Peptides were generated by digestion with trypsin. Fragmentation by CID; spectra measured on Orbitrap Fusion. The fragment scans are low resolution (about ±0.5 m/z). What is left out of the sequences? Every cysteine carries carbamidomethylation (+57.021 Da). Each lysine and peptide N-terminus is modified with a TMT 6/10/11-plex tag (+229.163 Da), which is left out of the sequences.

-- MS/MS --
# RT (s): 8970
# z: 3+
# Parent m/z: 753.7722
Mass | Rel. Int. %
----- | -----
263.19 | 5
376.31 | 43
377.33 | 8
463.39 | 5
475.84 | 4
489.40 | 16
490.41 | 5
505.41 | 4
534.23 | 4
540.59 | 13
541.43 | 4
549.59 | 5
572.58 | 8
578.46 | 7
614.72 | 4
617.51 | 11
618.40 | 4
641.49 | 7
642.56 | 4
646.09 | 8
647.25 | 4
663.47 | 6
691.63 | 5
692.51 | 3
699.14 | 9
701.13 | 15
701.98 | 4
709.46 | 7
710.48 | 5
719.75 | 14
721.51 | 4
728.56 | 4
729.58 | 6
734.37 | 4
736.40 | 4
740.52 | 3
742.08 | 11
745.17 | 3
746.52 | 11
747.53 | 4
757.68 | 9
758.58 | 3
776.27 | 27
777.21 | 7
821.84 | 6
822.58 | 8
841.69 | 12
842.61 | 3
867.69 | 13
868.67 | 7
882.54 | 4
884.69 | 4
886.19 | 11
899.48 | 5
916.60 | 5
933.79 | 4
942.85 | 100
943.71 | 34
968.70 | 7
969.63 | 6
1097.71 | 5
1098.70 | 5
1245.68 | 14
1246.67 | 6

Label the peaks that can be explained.
| m/z | ion |
|---|---|
| 376.31 | y1 +K |
| 489.40 | y2 +L |
| 617.51 | y3 +Q |
| 746.52 | y4 +E |
| 916.60 | y6 +GI |
| 641.49 | b4 |
| 867.69 | b6 +LL |
| 968.70 | b7 +T |
| 1097.71 | b8 +E |
| 549.59 | b8 2+ |
| 701.13 | b11 2+ +MDG |
| 757.68 | b12 2+ +I |
| 886.19 | b14 2+ +EQ |
| 942.85 | b15 2+ +L |
| 728.56 | y4-H2O |
| 841.69 | y5-H2O |
| 540.59 | b8-H2O 2+ |
| 663.47 | b10-H2O 2+ |
| 377.33 | y1 isotope |
| 490.41 | y2 isotope |
| 618.40 | y3 isotope |
| 747.53 | y4 isotope |
| 868.67 | b6 isotope |

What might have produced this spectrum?
VLAQLLTEMDGIEQLK
Reliability: 0.99
Alternative assignments: none close

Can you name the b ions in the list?
b4, b6, b7, b8, b11, b12, b14 and b15.

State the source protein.
ATPase family gene 2 protein homolog A (AFG2A, Q8NB90), residues 749 to 764.

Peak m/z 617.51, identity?
The ion y3 accounts for m/z 617.51: the last 3 residues (QLK), charge 1+.

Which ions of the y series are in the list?
y1, y2, y3, y4 and y6.